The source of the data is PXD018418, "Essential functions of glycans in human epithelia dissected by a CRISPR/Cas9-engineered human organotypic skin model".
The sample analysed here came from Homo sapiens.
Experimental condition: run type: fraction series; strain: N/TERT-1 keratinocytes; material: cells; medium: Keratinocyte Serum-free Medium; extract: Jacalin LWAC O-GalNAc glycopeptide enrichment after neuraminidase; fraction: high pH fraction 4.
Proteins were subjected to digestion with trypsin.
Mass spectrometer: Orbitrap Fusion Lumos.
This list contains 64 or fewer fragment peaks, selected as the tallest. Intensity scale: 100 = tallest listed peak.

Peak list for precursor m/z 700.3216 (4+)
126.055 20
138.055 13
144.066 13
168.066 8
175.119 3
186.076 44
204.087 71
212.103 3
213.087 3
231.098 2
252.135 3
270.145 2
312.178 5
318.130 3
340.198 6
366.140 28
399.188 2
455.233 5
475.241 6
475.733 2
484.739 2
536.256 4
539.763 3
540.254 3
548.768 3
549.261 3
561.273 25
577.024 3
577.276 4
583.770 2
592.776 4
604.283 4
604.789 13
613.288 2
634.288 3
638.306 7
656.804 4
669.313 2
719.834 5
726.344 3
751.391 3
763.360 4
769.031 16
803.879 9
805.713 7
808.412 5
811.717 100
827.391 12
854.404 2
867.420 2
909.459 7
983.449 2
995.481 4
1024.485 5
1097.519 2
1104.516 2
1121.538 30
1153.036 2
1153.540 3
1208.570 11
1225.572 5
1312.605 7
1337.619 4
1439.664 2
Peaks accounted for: y1+ (175.119) | y2+ (312.178) | y3+ (475.241) | y4+ (638.306) | y5+ (751.391) | y6+ (808.412) | y6+++ (270.145) | y7+ (909.459) | y7++ (455.233) | y8+ (1024.485) | y9+ (1121.538) | y9++ (561.273) | y10+ (1208.570) | y10++ (604.789) | y11+ (1337.619) | y11++ (669.313) | y12++ (719.834) | y14++ (803.879) | y14+++ (536.256) | y15++ (854.404) | y17++ (983.449) | y19++ (1104.516) | y20++ (1153.036) | y20+++ (769.031) | y20++++ (577.024) | b7+ (726.344) | b8+ (827.391) | b10+ (995.481) | b11++ (548.768) | b12+ (1225.572) | b12++ (613.288) | b13+ (1312.605) | b13++ (656.804) | b11-H2O++ (539.763) | b11-NH3++ (540.254) | b12-H2O++ (604.283) | oxonium HexNAc fragment (138.055) | oxonium HexNAc fragment (144.066) | oxonium HexNAc-2H2O (168.066) | oxonium HexNAc-H2O (186.076) | oxonium HexNAc (204.087) | oxonium HexHexNAc (366.140) | Y0+++ (811.717) | internal PN (212.103) | internal PD (213.087) | internal ET (231.098) | internal TES (318.130) | internal PNK (340.198) | internal ETPA (399.188) | internal LYYH (577.276) | y20++ M+1 (1153.540)
Candidate: GAPNKEETPATESPDTGLYYHR and O-linked sugar of composition HexNAc1Hex1 (+365.132 Da), position not fixed by the fragments
How sure: fairly high, 90%
Neutral mass: 2797.257 Da